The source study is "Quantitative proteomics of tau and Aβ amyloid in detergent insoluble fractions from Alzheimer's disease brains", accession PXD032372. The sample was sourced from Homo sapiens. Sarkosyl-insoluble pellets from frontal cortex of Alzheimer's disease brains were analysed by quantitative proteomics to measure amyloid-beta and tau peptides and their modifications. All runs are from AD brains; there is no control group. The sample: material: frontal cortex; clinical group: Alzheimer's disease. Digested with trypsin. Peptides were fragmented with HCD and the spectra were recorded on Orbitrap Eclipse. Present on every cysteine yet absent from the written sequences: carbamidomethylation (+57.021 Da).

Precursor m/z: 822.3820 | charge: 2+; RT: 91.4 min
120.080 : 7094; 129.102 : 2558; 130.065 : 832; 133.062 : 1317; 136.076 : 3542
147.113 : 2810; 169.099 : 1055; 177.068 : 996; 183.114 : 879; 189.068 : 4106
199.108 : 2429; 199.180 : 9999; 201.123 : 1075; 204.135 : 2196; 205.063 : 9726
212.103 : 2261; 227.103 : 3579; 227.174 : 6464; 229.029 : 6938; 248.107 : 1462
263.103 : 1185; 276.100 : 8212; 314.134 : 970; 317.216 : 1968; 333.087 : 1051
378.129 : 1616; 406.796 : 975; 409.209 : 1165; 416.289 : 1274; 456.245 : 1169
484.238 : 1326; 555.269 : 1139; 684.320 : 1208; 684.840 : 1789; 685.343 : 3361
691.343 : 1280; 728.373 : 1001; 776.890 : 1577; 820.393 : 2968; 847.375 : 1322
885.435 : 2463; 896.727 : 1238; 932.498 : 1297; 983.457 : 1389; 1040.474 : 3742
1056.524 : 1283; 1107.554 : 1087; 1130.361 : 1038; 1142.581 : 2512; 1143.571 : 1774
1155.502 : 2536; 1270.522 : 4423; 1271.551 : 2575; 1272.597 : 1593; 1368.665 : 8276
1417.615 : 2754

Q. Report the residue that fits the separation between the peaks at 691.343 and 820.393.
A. Measured gap 129.050 versus residue mass 129.043: a match to glutamate (E).

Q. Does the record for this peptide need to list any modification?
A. No.

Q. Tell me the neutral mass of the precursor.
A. Result 1642.749 Da; calc: (m/z − 1.00728) × 2.

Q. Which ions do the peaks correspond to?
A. 147.113 [y1 +K]; 204.135 [y2 +G]; 317.216 [y3 +L]; 416.289 [y4 +V]; 691.343 [y6 +CD]; 820.393 [y7 +E]; 983.457 [y8 +Y]; 1040.474 [y9 +G]; 1155.502 [y10 +D]; 1270.522 [y11 +D]; 1417.615 [y12 +F]; 227.174 [b2 +LL]; 129.102 [y1-H2O]; 199.180 [a2]; 378.129 [int FDD]; 120.080 [imm. F]; 136.076 [imm. Y]

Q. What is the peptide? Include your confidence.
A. LLFDDGYECDVLGK
Probability correct: 0.99
Probable co-eluting peptide: M[Oxidation]GAPESGLAEYLFDK (2+, m/z 822.38): 205.063 [b2]; 276.100 [b3]; 409.209 [y3]; 885.435 [y7]; 1142.581 [y10]; 1368.665 [y12]